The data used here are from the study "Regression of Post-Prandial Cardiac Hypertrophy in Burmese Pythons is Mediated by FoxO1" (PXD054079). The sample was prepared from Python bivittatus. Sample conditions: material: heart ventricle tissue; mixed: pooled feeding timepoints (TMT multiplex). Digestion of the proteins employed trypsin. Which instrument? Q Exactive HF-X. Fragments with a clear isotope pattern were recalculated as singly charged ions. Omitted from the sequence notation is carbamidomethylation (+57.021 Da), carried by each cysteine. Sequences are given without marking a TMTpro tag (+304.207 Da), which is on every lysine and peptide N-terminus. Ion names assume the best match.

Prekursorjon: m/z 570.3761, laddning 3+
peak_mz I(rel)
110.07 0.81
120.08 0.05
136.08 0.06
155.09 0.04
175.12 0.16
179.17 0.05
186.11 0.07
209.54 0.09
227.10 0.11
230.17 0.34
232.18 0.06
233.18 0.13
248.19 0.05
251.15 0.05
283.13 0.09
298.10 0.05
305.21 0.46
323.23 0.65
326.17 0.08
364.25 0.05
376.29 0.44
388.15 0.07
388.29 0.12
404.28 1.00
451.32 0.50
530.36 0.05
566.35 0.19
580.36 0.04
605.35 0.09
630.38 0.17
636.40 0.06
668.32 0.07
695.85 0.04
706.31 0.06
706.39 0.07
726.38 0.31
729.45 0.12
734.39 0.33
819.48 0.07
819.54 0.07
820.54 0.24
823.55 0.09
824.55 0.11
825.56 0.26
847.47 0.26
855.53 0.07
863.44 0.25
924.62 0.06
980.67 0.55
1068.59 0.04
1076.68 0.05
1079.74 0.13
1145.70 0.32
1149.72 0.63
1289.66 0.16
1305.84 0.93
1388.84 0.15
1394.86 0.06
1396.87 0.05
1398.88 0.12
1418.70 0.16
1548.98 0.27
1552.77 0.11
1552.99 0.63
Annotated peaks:
451.32	y1 +K
980.67	y3 +PK
1079.74	y4 +V
1305.84	y6 +PE
404.28	b1 +V
630.38	b3 +PE
729.45	b4 +V
376.29	a1
326.17	int. PEV
855.53	int. PEVPK
305.21	tag ion
ID: VPEVPKK [80%]; or another sequence or form [20%]
Observed mass: 1708.106 Da